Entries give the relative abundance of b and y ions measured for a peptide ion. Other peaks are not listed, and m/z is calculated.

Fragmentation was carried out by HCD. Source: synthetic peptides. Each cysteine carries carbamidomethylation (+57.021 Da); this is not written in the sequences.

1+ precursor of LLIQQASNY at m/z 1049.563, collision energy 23
667.414 100 "b6" | 596.377 61 "b5" | 710.310 55 "y6" | 582.252 52 "y5" | 754.446 41 "b7"
868.489 41 "b8" | 823.394 24 "y7" | 468.318 18 "b4" | 227.175 7 "b2" | 340.259 6 "b3"
383.156 3 "y3" | 296.124 2 "y2" | 454.193 2 "y4" | 936.479 1 "y8"

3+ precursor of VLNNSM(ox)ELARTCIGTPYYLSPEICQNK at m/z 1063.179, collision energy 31
888.424 100 "y7" | 975.456 91 "y8" | 1088.541 40 "y9" | 1511.720 40 "y12" | 549.245 31 "y4"
756.364 31 "y12(2+)" | 1251.604 29 "y10" | 213.160 20 "b2" | 662.329 17 "y5" | 1676.809 14 "b15"
327.203 11 "b3" | 1414.667 11 "y11" | 261.156 9 "y2" | 444.716 9 "y7(2+)" | 806.887 9 "y13(2+)"
838.908 9 "b15(2+)" | 1192.590 9 "y20(2+)" | 389.214 6 "y3" | 703.332 6 "b12(2+)" | 804.356 6 "b7"
1518.740 6 "b13" | 147.113 3 "y1" | 488.232 3 "y8(2+)" | 528.278 3 "b5" | 887.435 3 "b16(2+)"
1144.578 3 "b10" | 1612.768 3 "y13" | 1669.789 3 "y14"

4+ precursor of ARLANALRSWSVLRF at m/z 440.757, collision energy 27
435.271 100 "y3" | 613.841 71 "b11(2+)" | 582.338 42 "y9(2+)" | 534.340 35 "y4" | 617.856 34 "y10(2+)"
526.310 30 "b5" | 570.325 17 "b10(2+)" | 525.796 16 "y8(2+)" | 621.372 16 "y5" | 412.267 15 "b4"
674.878 14 "y11(2+)" | 322.187 11 "y2" | 166.086 10 "y1" | 341.230 10 "b3" | 597.347 8 "b6"
477.286 7 "b9(2+)" | 228.146 5 "b2" | 433.770 5 "b8(2+)" | 263.658 4 "b5(2+)" | 267.674 4 "y4(2+)"
663.375 4 "b12(2+)" | 218.139 3 "y3(2+)" | 299.177 3 "b6(2+)" | 532.314 2 "b14(3+)" | 563.662 2 "y14(3+)"

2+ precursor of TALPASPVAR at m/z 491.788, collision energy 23
697.399 100 "y7" | 349.203 82 "y7(2+)" | 405.745 36 "y8(2+)" | 173.092 26 "b2" | 286.176 26 "b3"
600.346 5 "y6" | 810.483 5 "y8" | 529.309 4 "y5" | 442.277 3 "y4"

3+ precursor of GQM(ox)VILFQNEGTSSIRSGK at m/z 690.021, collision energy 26
818.936 100 "y15(2+)" | 941.988 93 "y17(2+)" | 762.394 92 "y14(2+)" | 868.471 79 "y16(2+)" | 705.852 59 "y13(2+)"
186.087 39 "b2" | 333.123 39 "b3" | 432.191 22 "b4" | 632.318 16 "y12(2+)" | 545.275 14 "b5"
892.485 13 "y9" | 658.359 11 "b6" | 1135.570 8 "y11" | 734.416 6 "y7" | 933.486 6 "b8"
446.746 4 "y9(2+)" | 447.267 4 "y4" | 568.289 4 "y11(2+)" | 835.463 4 "y8" | 1263.629 4 "y12"
147.113 3 "y1" | 1021.527 3 "y10" | 805.428 2 "b7" | 204.134 1 "y2" | 291.166 1 "y3"
511.267 1 "y10(2+)" | 647.383 1 "y6" | 1410.697 1 "y13"

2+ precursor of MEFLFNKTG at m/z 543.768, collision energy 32
261.090 100 "b2" | 566.293 42 "y5" | 408.159 35 "b3" | 826.446 31 "y7" | 305.182 21 "y3"
419.225 21 "y4" | 679.377 19 "y6" | 177.087 9 "y2" | 955.488 9 "y8" | 340.192 7 "y6(2+)"
521.243 5 "b4"

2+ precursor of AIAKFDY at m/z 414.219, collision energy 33
643.309 100 "y5" | 182.081 42 "y1" | 185.128 38 "b2" | 572.271 34 "y4" | 444.177 27 "y3"
297.108 23 "y2" | 646.356 6 "b6" | 756.393 5 "y6" | 378.700 3 "y6(2+)" | 531.329 3 "b5"

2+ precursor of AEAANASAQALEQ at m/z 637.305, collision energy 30
147.076 100 "y1" | 201.087 31 "b2" | 276.119 20 "y2" | 885.406 17 "b10" | 272.124 14 "b3"
528.241 8 "b6" | 814.369 8 "b9" | 343.161 7 "b4" | 998.490 7 "b11" | 1127.533 7 "b12"
457.204 6 "b5" | 460.240 5 "y4" | 615.273 5 "b7" | 389.203 4 "y3" | 588.299 4 "y5"
686.310 4 "b8" | 746.368 3 "y7"

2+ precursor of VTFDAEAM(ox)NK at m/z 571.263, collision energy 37
794.335 100 "y7" | 201.123 83 "b2" | 679.308 82 "y6" | 479.228 75 "y4" | 941.403 51 "y8"
261.156 49 "y2" | 408.191 49 "y3" | 608.271 35 "y5" | 1042.451 18 "y9" | 147.113 8 "y1"

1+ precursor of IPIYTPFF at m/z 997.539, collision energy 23
588.339 100 "b5" | 410.207 35 "y3" | 511.255 19 "y4" | 832.460 12 "b7" | 487.292 11 "b4"
674.318 10 "y5" | 884.455 9 "y7" | 211.144 4 "b2" | 324.228 4 "b3" | 313.155 2 "y2"
685.392 2 "b6" | 787.403 1 "y6"

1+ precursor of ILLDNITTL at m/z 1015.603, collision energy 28
569.329 100 "b5" | 682.413 74 "b6" | 227.175 23 "b2" | 783.461 18 "b7" | 455.286 17 "b4"
884.509 10 "b8" | 340.259 9 "b3" | 334.197 7 "y3" | 789.435 4 "y7" | 561.324 3 "y5"
233.150 2 "y2" | 447.281 1 "y4" | 676.351 1 "y6" | 902.519 1 "y8"

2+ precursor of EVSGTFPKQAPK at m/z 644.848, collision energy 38
668.409 100 "y6" | 244.166 60 "y2" | 1060.579 36 "y10" | 147.113 26 "y1" | 815.477 25 "y7"
229.118 23 "b2" | 315.203 19 "y3" | 530.793 17 "y10(2+)" | 443.261 15 "y4" | 973.547 15 "y9"
571.356 11 "y5" | 334.708 6 "y6(2+)" | 487.277 4 "y9(2+)" | 916.525 4 "y8"